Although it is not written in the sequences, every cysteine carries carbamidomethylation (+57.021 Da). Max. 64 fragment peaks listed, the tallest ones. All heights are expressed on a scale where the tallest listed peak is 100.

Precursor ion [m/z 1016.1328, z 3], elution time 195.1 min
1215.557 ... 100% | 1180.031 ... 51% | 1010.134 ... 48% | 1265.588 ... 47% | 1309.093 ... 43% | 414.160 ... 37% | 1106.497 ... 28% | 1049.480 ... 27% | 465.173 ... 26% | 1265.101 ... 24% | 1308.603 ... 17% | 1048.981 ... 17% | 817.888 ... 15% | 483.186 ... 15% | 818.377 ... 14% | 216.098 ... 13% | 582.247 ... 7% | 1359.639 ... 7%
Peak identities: 817.888 y(13)++, 1048.981 y(17)++, 1106.497 y(18)++, 1180.031 y(19)++, 1215.557 y(20)++, 1265.101 y(21)++, 1308.603 y(22)++, 216.098 b(2)+, 414.160 b(4)-NH3+, 818.377 b(8)-NH3+, 1010.134 parent-H2O+++, 1049.480 y(17)++ iso1
Leading candidate: QSNTSVAFDFSLDEPMYRNPEGEWVK [strong, 90%]
Modifications: none | Monoisotopic mass: 3045.3815 Da | Precursor error: -1.6 ppm | Intensity explained: 73% | Backbone bonds with an ion: 8 of 25 | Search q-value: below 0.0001 | Species: Pseudomonas putida | Neutral mass: 3045.377 Da | Order not fixed by the main ion series: Q1-S2, N3-T4, F10-D13, E14-K26

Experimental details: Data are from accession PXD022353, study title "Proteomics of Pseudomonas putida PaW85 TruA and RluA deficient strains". This one is from Pseudomonas putida KT2440. Sample conditions: strain: PaW85 (KT2440 isogenic); material: whole cells; genotype: rluA deletion; medium: M9 glucose + casamino acids; time: mid-log phase. Digestion enzyme: trypsin. Measured on LTQ Orbitrap XL.